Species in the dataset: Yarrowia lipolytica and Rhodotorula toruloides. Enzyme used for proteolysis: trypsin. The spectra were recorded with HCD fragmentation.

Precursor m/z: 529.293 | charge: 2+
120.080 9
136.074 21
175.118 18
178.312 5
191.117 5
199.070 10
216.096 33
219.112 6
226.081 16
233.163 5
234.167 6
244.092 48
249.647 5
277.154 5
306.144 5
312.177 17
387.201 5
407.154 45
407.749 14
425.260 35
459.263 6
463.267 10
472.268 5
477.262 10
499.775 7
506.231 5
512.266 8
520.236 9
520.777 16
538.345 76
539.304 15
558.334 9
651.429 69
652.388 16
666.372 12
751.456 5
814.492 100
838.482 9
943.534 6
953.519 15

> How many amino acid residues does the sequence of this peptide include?
Number of residues: 8.

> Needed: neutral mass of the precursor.
1056.571 Da, the result of (m/z minus 1.00728) times 2.

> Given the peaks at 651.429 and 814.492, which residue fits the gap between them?
The step is 163.063; tyrosine (Y) has residue mass 163.063 and matches it.

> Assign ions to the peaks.
175.118  y1
312.177  y2
425.260  y3
538.345  y4
651.429  y5
814.492  y6
407.749  y6^2
943.534  y7
472.268  y7^2
244.092  b2
407.154  b3
520.236  b4
463.267  y7-H2O^2
226.081  b2-H2O
216.096  a2
520.777  precursor-NH3^2
277.154  internal-YI
136.074  imm. Y

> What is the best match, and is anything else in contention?
NEYILLHR (secure)

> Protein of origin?
DNA polymerase (FGENESH: predicted gene_1.226, A0A0K3C7E2, Rhodotorula toruloides), residues 885 to 892; it is shared, with other genes numbering 3.

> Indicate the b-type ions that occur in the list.
b2, b3 and b4.